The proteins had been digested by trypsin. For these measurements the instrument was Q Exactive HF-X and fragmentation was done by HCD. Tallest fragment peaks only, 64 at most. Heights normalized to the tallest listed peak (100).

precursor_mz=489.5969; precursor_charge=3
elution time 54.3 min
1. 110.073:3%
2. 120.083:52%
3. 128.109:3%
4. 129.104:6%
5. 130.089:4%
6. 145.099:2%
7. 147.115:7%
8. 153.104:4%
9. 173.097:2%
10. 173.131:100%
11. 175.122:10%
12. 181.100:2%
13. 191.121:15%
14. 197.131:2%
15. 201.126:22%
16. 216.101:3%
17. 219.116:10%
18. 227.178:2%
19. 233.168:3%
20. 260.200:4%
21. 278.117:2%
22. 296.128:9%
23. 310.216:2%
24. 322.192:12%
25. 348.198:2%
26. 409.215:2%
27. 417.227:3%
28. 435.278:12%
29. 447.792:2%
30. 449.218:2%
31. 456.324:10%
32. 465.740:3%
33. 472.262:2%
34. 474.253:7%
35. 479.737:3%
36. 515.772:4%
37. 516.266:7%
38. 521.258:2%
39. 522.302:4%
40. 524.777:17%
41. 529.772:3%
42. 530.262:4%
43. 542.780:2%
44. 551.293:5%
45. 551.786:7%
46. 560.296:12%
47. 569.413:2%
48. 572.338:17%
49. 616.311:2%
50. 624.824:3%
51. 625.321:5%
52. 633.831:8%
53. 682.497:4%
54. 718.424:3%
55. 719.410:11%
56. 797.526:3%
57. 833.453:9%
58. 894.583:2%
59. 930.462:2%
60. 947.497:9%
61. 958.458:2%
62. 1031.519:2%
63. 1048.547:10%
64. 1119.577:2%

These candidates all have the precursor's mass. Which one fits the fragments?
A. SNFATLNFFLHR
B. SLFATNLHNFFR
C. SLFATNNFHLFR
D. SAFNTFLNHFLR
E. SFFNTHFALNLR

SLFATNNFHLFR (C).

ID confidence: firm
Peak annotations:
mz,ion
110.073,immonium H
120.083,immonium F
173.131,a2
175.122,y1
191.121,internal FA-28
201.126,b2
216.101,internal TN
219.116,internal FA
322.192,y2
348.198,b3
417.227,y6^2
435.278,y3
465.740,y7-17^2
474.253,y7^2
515.772,y8-18^2
516.266,y8-17^2
524.777,y8^2
551.293,y9-18^2
551.786,y9-17^2
560.296,y9^2
572.338,y4
616.311,b6-18
624.824,y10-18^2
625.321,y10-17^2
633.831,y10^2
719.410,y5
833.453,y6
947.497,y7
1031.519,y8-17
1048.547,y8
1119.577,y9